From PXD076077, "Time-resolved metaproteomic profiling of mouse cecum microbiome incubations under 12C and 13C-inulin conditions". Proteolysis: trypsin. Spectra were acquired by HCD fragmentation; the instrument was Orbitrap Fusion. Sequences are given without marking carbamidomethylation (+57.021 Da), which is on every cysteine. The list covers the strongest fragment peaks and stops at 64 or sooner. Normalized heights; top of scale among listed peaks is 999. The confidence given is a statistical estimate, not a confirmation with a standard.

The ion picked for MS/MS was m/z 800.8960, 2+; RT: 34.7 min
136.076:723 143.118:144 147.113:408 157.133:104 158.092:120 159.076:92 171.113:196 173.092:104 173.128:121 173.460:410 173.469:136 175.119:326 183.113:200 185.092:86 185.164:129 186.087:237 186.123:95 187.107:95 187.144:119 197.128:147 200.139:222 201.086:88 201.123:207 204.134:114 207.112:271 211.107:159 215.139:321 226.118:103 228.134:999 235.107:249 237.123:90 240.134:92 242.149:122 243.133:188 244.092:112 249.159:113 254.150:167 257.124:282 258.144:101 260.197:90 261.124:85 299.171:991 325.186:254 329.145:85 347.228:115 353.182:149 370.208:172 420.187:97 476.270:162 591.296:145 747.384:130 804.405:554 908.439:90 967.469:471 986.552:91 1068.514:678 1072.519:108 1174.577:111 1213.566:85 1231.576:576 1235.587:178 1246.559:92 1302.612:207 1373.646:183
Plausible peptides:
#1 INAAYTYGGVDETVK: 0.99
Molecular formula: C71H109N17O25
Matched intensity: 65%
Cleavages seen: 11 of 14
Measured neutral mass: 1599.777 Da
Annotation:
136.076 723 immonium Y
143.118 144 n/a
147.113 408 y1
157.133 104 n/a
158.092 120 internal NA-CO
159.076 92 n/a
171.113 196 n/a
173.092 104 n/a
173.128 121 internal TV-CO
173.460 410 n/a
173.469 136 n/a
175.119 326 n/a
183.113 200 internal TV-H2O
185.092 86 n/a
185.164 129 n/a
186.087 237 internal NA
186.123 95 n/a
187.107 95 n/a
187.144 119 n/a
197.128 147 n/a
200.139 222 a2
201.086 88 n/a
201.123 207 internal TV
204.134 114 n/a
207.112 271 internal AY-CO
211.107 159 b2-NH3
215.139 321 n/a
226.118 103 n/a
228.134 999 b2
235.107 249 internal AY
237.123 90 n/a
240.134 92 n/a
242.149 122 n/a
243.133 188 n/a
244.092 112 n/a
249.159 113 n/a
254.150 167 n/a
257.124 282 internal NAA
258.144 101 n/a
260.197 90 n/a
261.124 85 n/a
299.171 991 b3
325.186 254 n/a
329.145 85 internal GGVD
347.228 115 y3
353.182 149 b4-NH3
370.208 172 b4
420.187 97 internal NAAY
476.270 162 y4
591.296 145 y5
747.384 130 y7
804.405 554 y8
908.439 90 n/a
967.469 471 y9
986.552 91 n/a
1068.514 678 y10
1072.519 108 n/a
1174.577 111 n/a
1213.566 85 y11-H2O
1231.576 576 y11
1235.587 178 n/a
1246.559 92 n/a
1302.612 207 y12
1373.646 183 y13